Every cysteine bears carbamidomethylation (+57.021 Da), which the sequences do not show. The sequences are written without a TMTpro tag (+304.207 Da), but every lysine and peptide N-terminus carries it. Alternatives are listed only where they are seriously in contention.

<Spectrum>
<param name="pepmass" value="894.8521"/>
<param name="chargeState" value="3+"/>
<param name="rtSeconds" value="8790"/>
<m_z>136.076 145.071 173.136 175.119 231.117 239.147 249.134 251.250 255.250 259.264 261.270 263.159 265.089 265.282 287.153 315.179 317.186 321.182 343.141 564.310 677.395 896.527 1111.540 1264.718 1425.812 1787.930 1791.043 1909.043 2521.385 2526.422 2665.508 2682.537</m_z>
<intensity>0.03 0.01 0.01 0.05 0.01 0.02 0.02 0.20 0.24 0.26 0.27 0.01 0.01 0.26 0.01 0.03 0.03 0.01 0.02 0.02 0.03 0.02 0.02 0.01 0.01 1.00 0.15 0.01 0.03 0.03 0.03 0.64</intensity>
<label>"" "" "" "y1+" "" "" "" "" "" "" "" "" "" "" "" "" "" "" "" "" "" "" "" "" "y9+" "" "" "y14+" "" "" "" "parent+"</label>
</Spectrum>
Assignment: SLGVLNGAQLFSLNKDELR, probability 60%

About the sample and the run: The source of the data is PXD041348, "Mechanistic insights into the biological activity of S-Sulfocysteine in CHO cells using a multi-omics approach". Material from Cricetulus griseus was analysed. Peptides were generated by digestion with trypsin. For these measurements the instrument was timsTOF Pro.